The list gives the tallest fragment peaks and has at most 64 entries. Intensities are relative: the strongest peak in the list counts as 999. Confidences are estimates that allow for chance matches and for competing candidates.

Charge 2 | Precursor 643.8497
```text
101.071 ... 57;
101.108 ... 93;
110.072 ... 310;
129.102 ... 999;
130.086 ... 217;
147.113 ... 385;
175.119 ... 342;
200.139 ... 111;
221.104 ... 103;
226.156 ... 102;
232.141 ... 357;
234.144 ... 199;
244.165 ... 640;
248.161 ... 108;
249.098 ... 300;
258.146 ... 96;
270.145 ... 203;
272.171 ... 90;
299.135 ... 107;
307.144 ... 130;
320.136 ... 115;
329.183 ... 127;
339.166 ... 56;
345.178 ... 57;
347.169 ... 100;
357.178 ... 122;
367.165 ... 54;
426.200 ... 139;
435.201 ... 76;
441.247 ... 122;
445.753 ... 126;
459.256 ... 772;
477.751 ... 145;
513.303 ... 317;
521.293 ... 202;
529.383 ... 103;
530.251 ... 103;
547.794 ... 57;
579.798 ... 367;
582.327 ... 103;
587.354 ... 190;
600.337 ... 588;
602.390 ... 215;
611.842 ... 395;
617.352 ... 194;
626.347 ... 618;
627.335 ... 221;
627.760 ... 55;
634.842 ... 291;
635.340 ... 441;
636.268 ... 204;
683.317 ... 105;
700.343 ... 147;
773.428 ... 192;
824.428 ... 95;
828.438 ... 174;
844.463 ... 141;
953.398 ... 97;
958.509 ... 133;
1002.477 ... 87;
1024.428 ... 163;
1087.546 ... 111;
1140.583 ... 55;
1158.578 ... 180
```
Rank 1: KAENAWKPSQK - 0.99
Modified residues: none
Matched intensity: 43%
Bonds covered: 8 of 10
Observed mass: 1285.685 Da
Residues whose order the peaks leave open: P8-Q10
Identified fragments: 101.071 immonium Q | 101.108 a1 | 129.102 y1-H2O | 130.086 y1-NH3 | 147.113 y1 | 200.139 b2 | 258.146 y2-NH3 | 329.183 b3 | 345.178 y3-NH3 | 426.200 b4-NH3 | 441.247 y4-H2O | 459.256 y4 | 579.798 y10++ | 587.354 y5 | 634.842 precursor-H2O++ | 635.340 precursor-NH3++ | 683.317 b6-NH3 | 700.343 b6 | 773.428 y6 | 828.438 b7 | 844.463 y7 | 958.509 y8 | 1087.546 y9 | 1140.583 b10 | 1158.578 y10

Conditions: Origin (species): Homo sapiens. Recorded for this sample: material: cell line; strain: SNU119. Digested with trypsin. Peptides were fragmented with HCD.